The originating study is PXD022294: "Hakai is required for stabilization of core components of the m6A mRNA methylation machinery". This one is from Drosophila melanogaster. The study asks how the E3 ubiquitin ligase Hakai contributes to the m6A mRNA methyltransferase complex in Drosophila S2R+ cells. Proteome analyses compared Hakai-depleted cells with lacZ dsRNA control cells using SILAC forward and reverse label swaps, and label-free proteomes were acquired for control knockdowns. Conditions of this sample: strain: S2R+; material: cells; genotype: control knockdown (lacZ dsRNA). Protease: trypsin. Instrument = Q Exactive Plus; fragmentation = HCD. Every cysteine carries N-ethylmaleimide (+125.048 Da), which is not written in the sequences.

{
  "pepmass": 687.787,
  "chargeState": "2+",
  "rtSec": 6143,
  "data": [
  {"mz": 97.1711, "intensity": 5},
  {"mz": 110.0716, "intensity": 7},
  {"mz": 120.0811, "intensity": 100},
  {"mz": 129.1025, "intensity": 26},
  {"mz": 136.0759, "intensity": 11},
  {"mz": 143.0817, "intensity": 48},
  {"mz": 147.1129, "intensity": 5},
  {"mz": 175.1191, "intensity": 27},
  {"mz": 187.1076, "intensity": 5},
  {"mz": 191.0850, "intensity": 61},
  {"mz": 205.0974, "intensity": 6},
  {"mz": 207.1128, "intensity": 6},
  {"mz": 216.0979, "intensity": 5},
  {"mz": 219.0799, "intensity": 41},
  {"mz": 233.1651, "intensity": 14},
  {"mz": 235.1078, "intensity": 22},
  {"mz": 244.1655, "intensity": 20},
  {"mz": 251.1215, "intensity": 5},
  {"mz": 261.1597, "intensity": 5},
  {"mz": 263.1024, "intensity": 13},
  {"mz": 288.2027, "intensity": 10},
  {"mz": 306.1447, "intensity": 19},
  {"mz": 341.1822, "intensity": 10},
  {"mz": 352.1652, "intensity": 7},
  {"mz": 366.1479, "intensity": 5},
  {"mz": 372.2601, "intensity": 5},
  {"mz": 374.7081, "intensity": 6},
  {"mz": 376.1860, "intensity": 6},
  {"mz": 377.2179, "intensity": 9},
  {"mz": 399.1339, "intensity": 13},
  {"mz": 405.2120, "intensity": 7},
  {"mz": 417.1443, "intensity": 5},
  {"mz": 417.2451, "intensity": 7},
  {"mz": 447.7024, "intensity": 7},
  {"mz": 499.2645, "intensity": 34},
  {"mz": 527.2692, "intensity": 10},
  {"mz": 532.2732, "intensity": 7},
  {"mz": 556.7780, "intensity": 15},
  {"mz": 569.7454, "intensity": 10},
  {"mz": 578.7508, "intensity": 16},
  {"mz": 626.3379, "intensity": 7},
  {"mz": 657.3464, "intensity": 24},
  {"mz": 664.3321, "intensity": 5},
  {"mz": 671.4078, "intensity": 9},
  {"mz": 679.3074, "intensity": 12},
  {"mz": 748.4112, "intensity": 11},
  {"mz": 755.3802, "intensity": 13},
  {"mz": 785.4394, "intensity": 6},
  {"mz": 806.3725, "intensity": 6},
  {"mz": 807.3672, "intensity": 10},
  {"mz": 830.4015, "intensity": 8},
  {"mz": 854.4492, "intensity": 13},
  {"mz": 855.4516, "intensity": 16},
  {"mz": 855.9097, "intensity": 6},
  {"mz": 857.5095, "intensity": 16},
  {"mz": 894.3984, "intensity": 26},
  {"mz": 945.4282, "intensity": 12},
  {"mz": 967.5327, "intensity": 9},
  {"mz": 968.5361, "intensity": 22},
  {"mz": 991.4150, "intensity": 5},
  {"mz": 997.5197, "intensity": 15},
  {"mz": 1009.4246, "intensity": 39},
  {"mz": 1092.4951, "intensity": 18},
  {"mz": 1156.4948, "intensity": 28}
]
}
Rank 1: SMFDSQM(+15.99)DELR
Confidence: 0.99
Mods: oxidation on M7; Chemical formula: C55H87N15O22S2; Calculated monoisotopic mass: 1373.5592 Da; Matched intensity: 50%; Bonds covered: 9 of 10; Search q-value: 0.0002; Protein match: Kinesin heavy chain (Khc, P17210); Residues: 720-730; Species: Drosophila melanogaster; Residues whose order the peaks leave open: S1-M2
Fragment matches: 120.0811 immonium F | 191.0850 a2 | 219.0799 b2 | 1009.4246 y8 | 1156.4948 y9 | 175.1191 y1 | 894.3984 y7 | 235.1078 int FD-CO | 1092.4951 y9-CH4SO | 578.7508 y9++ | 263.1024 int FD | 945.4282 y8-CH4SO | 679.3074 y5 | 569.7454 y9-H2O++ | 288.2027 y2 | 807.3672 y6 | 830.4015 y7-CH4SO | 532.2732 y4 | 447.7024 y7++ | 417.2451 y3 | 991.4150 y8-H2O | 366.1479 b3 | 216.0979 int SQ
Likely also present: CSTVSVEVAKPK (2+, m/z 686.86): 147.1129 y1 | 244.1655 y2 | 372.2601 y3 | 417.1443 b3 | 671.4078 y6 | 857.5095 y8